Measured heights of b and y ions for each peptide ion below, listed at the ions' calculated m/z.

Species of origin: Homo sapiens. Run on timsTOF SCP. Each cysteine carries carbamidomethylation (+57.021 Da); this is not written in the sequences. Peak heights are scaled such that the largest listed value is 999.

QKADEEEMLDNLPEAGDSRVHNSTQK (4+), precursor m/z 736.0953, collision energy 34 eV
257.161 193 b2
275.171 357 y2
415.680 53 b7++
443.225 22 b4
463.251 171 y4
481.200 224 b8++
485.265 251 y8++
528.781 268 y9++
537.742 345 b9++
577.294 138 y5
595.256 253 b10++
614.805 244 y11++
650.324 232 y12++
652.277 297 b11++
701.310 220 b6
708.819 268 b12++
714.353 171 y6
714.845 381 y13++
763.371 999 y14++
819.913 249 y15++
830.353 236 b7
857.385 104 b15++
876.935 338 y16++
934.448 251 y17++
943.410 123 b17++
961.393 99 b8
990.990 234 y18++
1056.554 208 y9
1121.032 159 y20++

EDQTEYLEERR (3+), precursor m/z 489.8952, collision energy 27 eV
245.077 134 b2
295.156 337 y4++
331.220 216 y2
351.698 402 y5++
373.135 183 b3
433.230 949 y6++
460.263 203 y3
497.751 999 y7++
548.275 890 y8++
589.305 233 y4
612.304 712 y9++
669.818 265 y10++
702.389 213 y5
865.453 124 y6

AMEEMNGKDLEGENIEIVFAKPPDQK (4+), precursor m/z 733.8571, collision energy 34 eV
275.171 575 y2
584.304 676 y5
592.211 769 b5
712.399 575 y6
783.436 999 y7
842.949 460 y15++
930.504 568 y8
1029.573 273 y9
1271.699 331 y11

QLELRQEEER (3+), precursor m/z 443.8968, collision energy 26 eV
242.150 462 b2
304.162 574 y2
345.656 760 y5++
423.707 745 y6++
433.204 485 y3
480.249 872 y7++
544.770 999 y8++
562.247 574 y4
578.286 529 b9++

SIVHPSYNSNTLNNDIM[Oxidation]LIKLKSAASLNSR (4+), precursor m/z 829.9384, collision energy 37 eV
300.192 145 b3
311.171 346 b6++
437.251 572 b4
467.259 521 y9++
489.278 402 y4
534.303 553 b5
550.262 748 b10++
576.310 358 y5
600.786 521 b11++
621.336 823 b6
644.391 616 y12++
647.347 270 y6
657.328 547 b12++
714.349 666 b13++
718.384 377 y7
771.371 999 b14++
784.399 490 b7
805.416 521 y8
828.884 710 b15++
830.993 559 y15++
888.506 390 y16++
898.442 333 b8
945.527 440 y17++
985.474 484 b9
1002.549 333 y18++
1099.517 308 b10
1427.691 308 b13

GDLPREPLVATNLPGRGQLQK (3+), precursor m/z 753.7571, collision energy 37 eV
388.255 401 y3
439.740 845 b8++
442.259 691 y8++
489.274 814 b9++
498.801 598 y9++
516.314 481 y4
524.793 777 b10++
539.294 456 b5
555.823 740 y10++
575.317 728 b11++
632.338 709 b12++
668.336 419 b6
688.880 500 b13++
729.437 413 y6
737.407 271 b14++
786.458 345 y7
860.989 709 y16++
872.479 697 b17++
878.473 55 b8
883.511 999 y8
936.508 592 b18++
939.039 462 y17++
977.541 364 b9
993.050 641 b19++
996.595 401 y9
1048.579 401 b10
1057.079 111 b20++
1110.638 302 y10
1149.626 401 b11
1211.686 487 y11
1263.669 345 b12

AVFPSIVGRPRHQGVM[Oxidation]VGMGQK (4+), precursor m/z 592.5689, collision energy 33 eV
275.171 688 y2
332.193 622 y3
463.233 355 y4
520.255 601 y5
594.287 166 y11++
615.350 405 b6
619.323 999 y6
659.381 637 b12++
672.337 80 y12++
720.864 492 y13++
751.921 673 b14++
766.359 94 y7
922.448 630 y9
933.501 297 y17++

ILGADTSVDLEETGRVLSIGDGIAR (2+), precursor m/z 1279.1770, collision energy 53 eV
416.262 700 y4
531.289 868 y5
588.310 999 y6
872.436 373 b9
1656.844 84 b16

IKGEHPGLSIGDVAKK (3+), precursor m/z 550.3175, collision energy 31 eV
242.186 188 b2
275.208 303 y2
280.674 355 y5++
283.158 294 b5++
299.208 148 b3
309.184 136 y6++
346.245 299 y3
360.195 237 b7++
365.727 223 y7++
416.737 306 b8++
428.250 165 b4
445.313 465 y4
460.253 348 b9++
465.785 301 y9++
494.295 273 y10++
516.795 322 b10++
542.822 759 y11++
560.340 256 y5
565.309 618 b5
602.820 458 b12++
611.351 571 y12++
617.362 886 y6
652.354 66 b13++
662.362 193 b6
675.872 282 y13++
687.872 320 b14++
704.383 999 y14++
719.383 183 b7
730.446 334 y7
751.920 207 b15++
768.431 766 y15++
817.478 677 y8
832.468 63 b8
919.500 200 b9
930.562 155 y9
987.583 157 y10
1084.636 284 y11
1204.632 134 b12
1303.700 87 b13

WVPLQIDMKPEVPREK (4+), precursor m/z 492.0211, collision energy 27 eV
427.740 921 y7++
491.788 603 y8++
529.309 409 y4
557.308 363 y9++
614.821 798 y10++
628.378 564 y5
671.363 999 y11++
735.393 733 y12++
757.420 506 y6
791.935 869 y13++
854.473 869 y7
982.568 285 y8

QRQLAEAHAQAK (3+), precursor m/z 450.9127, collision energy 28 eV
207.116 552 b3++
218.150 231 y2
277.656 355 y5++
285.167 543 b2
313.174 436 y6++
346.208 273 y3
377.696 473 y7++
399.217 352 b7++
413.214 571 y8++
413.226 999 b3
417.246 968 y4
467.746 856 b8++
469.756 270 y9++
503.265 335 b9++
526.310 656 b4
554.305 374 y5
567.294 506 b10++
597.347 538 b5
602.813 383 b11++
611.836 298 y11++
625.342 692 y6
726.389 408 b6
754.384 208 y7
797.426 476 b7
825.421 191 y8
934.485 104 b8
938.505 177 y9
1005.522 124 b9

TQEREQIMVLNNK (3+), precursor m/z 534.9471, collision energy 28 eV
375.199 999 y3
386.683 755 b6++
488.283 533 y4
587.351 400 y5
687.364 710 y11++
718.392 570 y6
772.358 385 b6
831.476 340 y7
885.442 340 b7
1016.483 340 b8

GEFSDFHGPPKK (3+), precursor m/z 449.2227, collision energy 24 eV
275.208 532 y2
405.735 556 y7++
469.313 388 y4
506.764 999 y9++
526.335 341 y5
580.298 625 y10++
663.394 290 y6
810.462 481 y7
925.489 322 y8
1012.521 107 y9